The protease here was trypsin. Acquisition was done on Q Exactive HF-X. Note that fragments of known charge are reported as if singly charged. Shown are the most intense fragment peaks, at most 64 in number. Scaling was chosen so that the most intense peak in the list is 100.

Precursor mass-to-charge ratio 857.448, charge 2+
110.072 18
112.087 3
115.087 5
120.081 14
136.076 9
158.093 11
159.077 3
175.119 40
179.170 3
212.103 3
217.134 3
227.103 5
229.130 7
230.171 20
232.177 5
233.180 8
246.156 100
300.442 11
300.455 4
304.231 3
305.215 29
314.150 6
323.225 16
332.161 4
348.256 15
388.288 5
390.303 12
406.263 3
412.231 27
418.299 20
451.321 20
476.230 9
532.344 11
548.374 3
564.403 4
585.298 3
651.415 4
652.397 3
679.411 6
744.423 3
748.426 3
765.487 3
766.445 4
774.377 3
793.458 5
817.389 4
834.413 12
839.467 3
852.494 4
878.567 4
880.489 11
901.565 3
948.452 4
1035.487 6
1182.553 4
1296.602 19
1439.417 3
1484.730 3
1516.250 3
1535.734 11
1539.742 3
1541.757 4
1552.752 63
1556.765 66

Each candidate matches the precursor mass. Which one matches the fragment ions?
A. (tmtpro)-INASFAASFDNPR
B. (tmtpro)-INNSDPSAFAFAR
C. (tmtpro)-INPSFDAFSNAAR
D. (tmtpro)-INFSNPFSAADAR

The answer is (tmtpro)-INFSNPFSAADAR, option D.

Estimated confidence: high, 99%
Annotated peaks:
112.087  imm. R-NH3
120.081  imm. F
158.093  y(1)-NH3+
159.077  int. SA
175.119  y(1)+
212.103  int. NP
229.130  y(2)-NH3+
246.156  y(2)+
305.215  whole tag
314.150  int. PFS-H2O
332.161  int. PFS
390.303  a(1)+
418.299  b(1)+
532.344  b(2)+
651.415  a(3)+
679.411  b(3)+
748.426  b(4)-H2O+
766.445  b(4)+
817.389  y(8)-NH3+
834.413  y(8)+
852.494  a(5)+
880.489  b(5)+
948.452  y(9)+
1035.487  y(10)+
1182.553  y(11)+
1296.602  y(12)+